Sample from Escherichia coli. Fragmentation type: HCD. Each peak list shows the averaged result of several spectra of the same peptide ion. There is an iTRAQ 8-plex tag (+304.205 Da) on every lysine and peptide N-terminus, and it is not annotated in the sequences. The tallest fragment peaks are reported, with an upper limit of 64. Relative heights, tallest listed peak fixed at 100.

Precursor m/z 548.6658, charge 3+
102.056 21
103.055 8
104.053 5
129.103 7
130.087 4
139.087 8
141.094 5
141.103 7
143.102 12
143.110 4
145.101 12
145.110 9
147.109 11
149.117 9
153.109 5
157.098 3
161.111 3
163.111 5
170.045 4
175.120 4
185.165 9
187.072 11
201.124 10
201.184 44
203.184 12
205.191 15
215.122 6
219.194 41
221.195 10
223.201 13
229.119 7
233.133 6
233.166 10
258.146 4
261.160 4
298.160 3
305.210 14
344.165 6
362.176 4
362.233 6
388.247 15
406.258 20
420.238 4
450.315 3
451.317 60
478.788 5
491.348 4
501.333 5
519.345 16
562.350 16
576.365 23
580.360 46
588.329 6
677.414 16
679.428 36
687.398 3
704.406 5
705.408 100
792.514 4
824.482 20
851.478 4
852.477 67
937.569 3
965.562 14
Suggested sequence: TLGEFIVEK [99%]
Bond coverage: 8 of 8 | Species: Escherichia coli | Order taken from the database: none
Explained peaks:
102.056: imm. E
187.072: internal GE
201.124: internal VE-CO
229.119: internal VE
233.166: internal FI-CO
261.160: internal FI
305.210: intact tag
388.247: y4-NH3++
406.258: b1
451.317: y1
491.348: a2
501.333: b2-H2O
519.345: b2
562.350: y2-H2O
576.365: b3
580.360: y2
677.414: a4
679.428: y3
687.398: b4-H2O
705.408: b4
792.514: y4
824.482: a5
852.477: b5
937.569: a6
965.562: b6